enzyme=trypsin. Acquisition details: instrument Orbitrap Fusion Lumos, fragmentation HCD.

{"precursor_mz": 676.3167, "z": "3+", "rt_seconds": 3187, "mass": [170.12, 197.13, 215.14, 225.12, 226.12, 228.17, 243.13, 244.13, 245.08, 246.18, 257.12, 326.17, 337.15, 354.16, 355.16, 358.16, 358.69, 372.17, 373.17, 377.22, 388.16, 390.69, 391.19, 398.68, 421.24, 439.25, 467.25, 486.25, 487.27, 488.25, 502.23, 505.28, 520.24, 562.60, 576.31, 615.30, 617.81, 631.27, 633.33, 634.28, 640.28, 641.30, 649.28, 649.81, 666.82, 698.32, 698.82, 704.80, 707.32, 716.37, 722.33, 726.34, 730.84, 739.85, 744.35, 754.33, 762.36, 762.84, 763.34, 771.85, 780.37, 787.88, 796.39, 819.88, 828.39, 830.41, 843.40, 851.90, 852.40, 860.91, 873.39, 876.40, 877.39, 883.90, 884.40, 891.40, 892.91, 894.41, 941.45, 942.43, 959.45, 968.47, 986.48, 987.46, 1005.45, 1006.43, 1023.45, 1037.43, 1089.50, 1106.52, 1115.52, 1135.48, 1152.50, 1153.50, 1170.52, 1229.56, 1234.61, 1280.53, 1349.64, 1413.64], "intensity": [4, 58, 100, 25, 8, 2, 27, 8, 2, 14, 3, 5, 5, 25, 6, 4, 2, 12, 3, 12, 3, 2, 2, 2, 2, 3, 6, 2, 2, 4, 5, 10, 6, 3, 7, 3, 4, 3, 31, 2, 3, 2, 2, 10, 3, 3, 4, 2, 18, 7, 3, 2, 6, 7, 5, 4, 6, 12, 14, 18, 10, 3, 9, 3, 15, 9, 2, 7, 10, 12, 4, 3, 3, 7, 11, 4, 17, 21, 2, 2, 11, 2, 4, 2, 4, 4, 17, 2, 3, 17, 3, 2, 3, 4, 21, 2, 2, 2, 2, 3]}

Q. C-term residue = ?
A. Lysine (K)

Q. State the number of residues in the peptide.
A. Peptide length = 17 residues.

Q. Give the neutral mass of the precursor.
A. That works out to 2025.928 Da: (m/z − 1.00728) × 3.

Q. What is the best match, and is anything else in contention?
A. EIELEDKFENM(ox)GAQMVK
Posterior probability: 99%

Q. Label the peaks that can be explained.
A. 215.14 -> a2, 633.33 -> y6, 243.13 -> b2, 354.16 -> b3-H2O, 225.12 -> b2-H2O, 1170.52 -> y10, 894.41 -> y8, 771.85 -> y13(2+), 707.32 -> y12(2+), 1106.52 -> y10-CH4SO, 1023.45 -> y9, 892.91 -> y15(2+), 828.39 -> y14(2+), 763.34 -> y7-NH3, 246.18 -> y2, 762.84 -> y13-H2O(2+), 377.22 -> y3, 860.91 -> y15-CH4SO(2+), 372.17 -> b3, 959.45 -> y9-CH4SO, 884.40 -> y15-NH3(2+), 780.37 -> y7, 505.28 -> y4, 649.81 -> y11(2+), 830.41 -> y8-CH4SO, 796.39 -> y14-CH4SO(2+), 244.13 -> int. DK, 576.31 -> y5, 883.90 -> y15-H2O(2+), 716.37 -> y7-CH4SO, 739.85 -> y13-CH4SO(2+), 520.24 -> int. EDKF, 467.25 -> b4-H2O, 488.25 -> y4-NH3, 1153.50 -> y10-NH3, 698.82 -> y12-NH3(2+), 1006.43 -> y9-NH3, 986.48 -> b8-H2O, 617.81 -> y11-CH4SO(2+), 358.16 -> int. LED, 1005.45 -> y9-H2O, 877.39 -> y8-NH3, 257.12 -> int. GAQ, 819.88 -> y14-NH3(2+), 1115.52 -> b9-H2O, 698.32 -> y12-H2O(2+), 1413.64 -> y12, 388.16 -> int. GAQM, 641.30 -> y11-NH3(2+), 358.69 -> y7-CH4SO(2+), 1229.56 -> b10-H2O, 487.27 -> y4-H2O, 486.25 -> int. LEDK, 1349.64 -> y12-CH4SO, 390.69 -> y7(2+), 391.19 -> int. DKF, 245.08 -> int. ED, 987.46 -> b8-NH3, 228.17 -> y2-H2O, 1234.61 -> y11-CH4SO

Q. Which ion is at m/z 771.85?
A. At m/z 771.85 the ion is y13(2+), which denotes the last 13 residues (EDKFENMGAQMVK), charge 2+.